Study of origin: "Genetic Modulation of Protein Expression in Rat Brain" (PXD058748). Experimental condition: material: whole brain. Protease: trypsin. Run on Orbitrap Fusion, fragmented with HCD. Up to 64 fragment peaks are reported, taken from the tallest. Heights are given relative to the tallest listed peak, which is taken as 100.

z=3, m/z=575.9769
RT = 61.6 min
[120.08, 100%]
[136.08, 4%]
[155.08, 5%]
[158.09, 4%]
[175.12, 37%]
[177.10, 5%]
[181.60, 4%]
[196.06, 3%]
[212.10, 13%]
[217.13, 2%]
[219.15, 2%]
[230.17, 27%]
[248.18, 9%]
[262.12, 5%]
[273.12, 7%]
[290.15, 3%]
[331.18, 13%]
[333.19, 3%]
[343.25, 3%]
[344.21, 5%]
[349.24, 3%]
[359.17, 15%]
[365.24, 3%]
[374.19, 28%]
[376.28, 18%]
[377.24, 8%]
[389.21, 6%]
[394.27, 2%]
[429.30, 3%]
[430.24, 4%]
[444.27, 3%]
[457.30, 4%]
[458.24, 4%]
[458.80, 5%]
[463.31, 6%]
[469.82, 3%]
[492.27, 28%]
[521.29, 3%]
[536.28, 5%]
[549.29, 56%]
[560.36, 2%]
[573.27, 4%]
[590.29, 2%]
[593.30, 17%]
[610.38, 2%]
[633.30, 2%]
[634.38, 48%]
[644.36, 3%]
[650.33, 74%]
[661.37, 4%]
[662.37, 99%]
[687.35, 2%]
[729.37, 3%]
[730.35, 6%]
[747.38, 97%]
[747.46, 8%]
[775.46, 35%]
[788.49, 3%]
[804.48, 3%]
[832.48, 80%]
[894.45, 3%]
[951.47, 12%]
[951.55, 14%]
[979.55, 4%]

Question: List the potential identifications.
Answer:
  [+229.1629]-FDGLLGFPGGFVDR (very high, 99%)

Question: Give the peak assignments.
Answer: 175.12 y1, 290.15 y2, 389.21 y3, 536.28 y4, 593.30 y5, 650.33 y6, 747.38 y7, 374.19 y7^2, 894.45 y8, 951.47 y9, 377.24 b1, 492.27 b2, 549.29 b3, 662.37 b4, 775.46 b5, 832.48 b6, 979.55 b7, 158.09 y1-NH3, 273.12 y2-NH3, 633.30 y6-NH3, 729.37 y7-H2O, 730.35 y7-NH3, 644.36 b4-H2O, 349.24 a1, 521.29 a3, 634.38 a4, 747.46 a5, 804.48 a6, 951.55 a7, 155.08 internal PG, 212.10 internal PGG, 262.12 internal GGF, 359.17 internal GFPG, 458.24 internal PGGFV, 573.27 internal PGGFVD, 120.08 immonium F, 230.17 cleaved tag

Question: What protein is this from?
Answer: Tudor-interacting repair regulator protein (Nudt16l1, A0A8I6A320), residues 68 to 81; number of other genes with the same peptide: 1.

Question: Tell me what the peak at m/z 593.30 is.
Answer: Assignment for m/z 593.30: y5, i.e. the last 5 residues (GFVDR), charge 1+.

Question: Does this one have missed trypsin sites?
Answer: No.